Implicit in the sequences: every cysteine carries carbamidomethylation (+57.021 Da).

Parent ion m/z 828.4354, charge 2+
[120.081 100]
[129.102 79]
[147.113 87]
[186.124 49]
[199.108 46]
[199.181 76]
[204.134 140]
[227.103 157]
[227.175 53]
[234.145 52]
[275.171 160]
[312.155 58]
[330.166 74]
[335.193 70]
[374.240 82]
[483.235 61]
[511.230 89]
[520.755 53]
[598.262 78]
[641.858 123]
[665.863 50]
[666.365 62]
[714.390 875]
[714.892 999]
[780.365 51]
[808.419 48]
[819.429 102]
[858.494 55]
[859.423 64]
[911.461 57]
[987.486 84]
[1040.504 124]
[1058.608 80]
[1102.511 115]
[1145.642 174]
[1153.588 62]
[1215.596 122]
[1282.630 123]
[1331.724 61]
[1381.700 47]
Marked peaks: y1+ +K = 147.11, y2+ +G = 204.13, y3+ +A = 275.17, y4+ +V = 374.24, y8+ = 858.49, y10+ +SI = 1058.61, y11+ +S = 1145.64, y12++ +H = 641.86, b2+ +[Delta:H(2)C(2)]-EA = 227.10, b4+ +FH = 511.23, b5+ +S = 598.26, b8+ +SIL = 911.46, b9+ +E = 1040.50, b9++ = 520.76, b10+ +L = 1153.59, b11+ +E = 1282.63, b12+ +V = 1381.70, y1-H2O+ = 129.10, y2-H2O+ = 186.12, b7-H2O+ = 780.37, a2+ = 199.11, a4+ = 483.24, p-H2O++ = 819.43, imm F = 120.08
Match: [Delta:H(2)C(2)]-EAFHSSILELEVAGK [moderate]
Measured neutral mass: 1654.856 Da

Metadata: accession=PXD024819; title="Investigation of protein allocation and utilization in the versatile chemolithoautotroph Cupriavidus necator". The sample analysed here came from Cupriavidus necator H16. Digestion: trypsin. For these measurements the instrument was Q Exactive HF and fragmentation was done by HCD.